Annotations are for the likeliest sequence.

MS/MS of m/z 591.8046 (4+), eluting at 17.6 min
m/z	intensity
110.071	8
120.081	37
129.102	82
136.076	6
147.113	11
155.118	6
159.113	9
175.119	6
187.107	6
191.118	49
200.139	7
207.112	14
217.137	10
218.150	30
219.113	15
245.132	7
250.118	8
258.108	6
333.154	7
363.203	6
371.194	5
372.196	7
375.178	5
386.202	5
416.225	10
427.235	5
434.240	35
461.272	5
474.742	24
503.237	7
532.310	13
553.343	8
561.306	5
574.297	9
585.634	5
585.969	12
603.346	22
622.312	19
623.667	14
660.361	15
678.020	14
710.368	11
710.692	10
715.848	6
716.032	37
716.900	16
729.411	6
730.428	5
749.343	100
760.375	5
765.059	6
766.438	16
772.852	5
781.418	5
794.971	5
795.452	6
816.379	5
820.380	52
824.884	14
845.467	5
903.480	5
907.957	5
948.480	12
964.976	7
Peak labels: y1+ +K 147.113, y2+ +A 218.150, y4+ +KD 461.272, y5+ +A 532.310, y6+ +A 603.346, y8+ +EL 845.467, y12++ 622.312, y16+++ 585.969, y17+++ +L 623.667, y19+++ +NY 716.032, y20+++ +F 765.059, b2+ +AF 219.113, b3+ +N 333.154, b9++ 561.306, b13++ 760.375, b14++ +E 824.884, b18+++ 678.020, y1-H2O+ 129.102, y2-H2O+ 200.139, b14-NH3++ 816.379, b16-H2O++ 907.957, a2+ 191.118, int. AAKD 386.202, imm(F) 120.081, imm(Y) 136.076
Call: AFNYLNRKNPGDEELAAKDAK
Confidence in the match: 0.99
PTMs: none | Calculated mass: 2363.1870 Da | Precursor error: +1.0 ppm | Matched intensity: 47% | Cleavages seen: 14 of 20 | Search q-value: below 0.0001
Likely also present: SFKAPTMMNR, 2+, precursor 591.79. Ions: y1+ 175.119, b3+ 363.203, b4+ 434.240, y6+ 749.343, y7+ 820.380, y8+ 948.480

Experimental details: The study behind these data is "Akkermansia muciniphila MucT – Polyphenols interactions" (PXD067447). The sample was prepared from Akkermansia muciniphila ATCC BAA-835. Conditions of this sample: strain: MucT (ATCC BAA-835); material: cells; medium: basal medium; treatment: vehicle control; time: 21 h. The protease used was trypsin. Run on Orbitrap Exploris 480, fragmented with HCD.